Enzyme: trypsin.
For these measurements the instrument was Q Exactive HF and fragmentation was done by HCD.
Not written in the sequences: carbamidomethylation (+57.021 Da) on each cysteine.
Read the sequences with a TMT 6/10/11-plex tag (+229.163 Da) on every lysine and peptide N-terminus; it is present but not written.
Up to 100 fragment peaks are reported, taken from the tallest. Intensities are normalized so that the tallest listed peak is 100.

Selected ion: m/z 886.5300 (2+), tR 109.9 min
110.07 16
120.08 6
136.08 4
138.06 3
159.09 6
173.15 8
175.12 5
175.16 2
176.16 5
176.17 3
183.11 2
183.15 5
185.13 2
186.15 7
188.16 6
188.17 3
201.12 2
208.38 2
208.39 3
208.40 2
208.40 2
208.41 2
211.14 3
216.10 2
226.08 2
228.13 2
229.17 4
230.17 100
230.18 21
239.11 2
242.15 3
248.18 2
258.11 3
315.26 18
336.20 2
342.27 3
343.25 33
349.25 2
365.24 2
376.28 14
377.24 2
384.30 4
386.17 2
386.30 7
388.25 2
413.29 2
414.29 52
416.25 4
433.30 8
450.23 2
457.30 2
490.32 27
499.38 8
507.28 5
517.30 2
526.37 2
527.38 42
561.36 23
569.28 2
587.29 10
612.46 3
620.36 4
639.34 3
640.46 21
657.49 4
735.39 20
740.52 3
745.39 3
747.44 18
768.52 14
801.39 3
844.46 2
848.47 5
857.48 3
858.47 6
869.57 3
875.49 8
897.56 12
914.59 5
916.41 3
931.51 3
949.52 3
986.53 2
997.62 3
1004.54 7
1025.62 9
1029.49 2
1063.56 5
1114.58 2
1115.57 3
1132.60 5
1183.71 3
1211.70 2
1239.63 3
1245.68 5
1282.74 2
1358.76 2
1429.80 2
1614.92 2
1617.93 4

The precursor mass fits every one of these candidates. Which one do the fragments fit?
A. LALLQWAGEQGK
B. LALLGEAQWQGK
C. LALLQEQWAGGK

Choice C (LALLQEQWAGGK). Count of matched b and y ions: 15 for A, 16 for B and 20 for C.

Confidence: very strong
Fragment matches: y1 (376.28) | y2 (433.30) | y3 (490.32) | y4 (561.36) | y5 (747.44) | y6 (875.49) | y7 (1004.54) | y8 (1132.60) | y9 (1245.68) | y10 (1358.76) | y11 (1429.80) | b1 (343.25) | b2 (414.29) | b3 (527.38) | b4 (640.46) | b5 (768.52) | b6 (897.56) | b7 (1025.62) | b8 (1211.70) | b9 (1282.74) | y6-17 (858.47) | y7-18 (986.53) | y8-18 (1114.58) | y8-17 (1115.57) | a1 (315.26) | a2 (386.30) | a3 (499.38) | a4 (612.46) | a5 (740.52) | a6 (869.57) | a7 (997.62) | a8 (1183.71) | internal AL (185.13) | internal LQ (242.15) | internal QE (258.11) | internal QEQ (386.17) | imm(W) (159.09) | whole tag (230.17)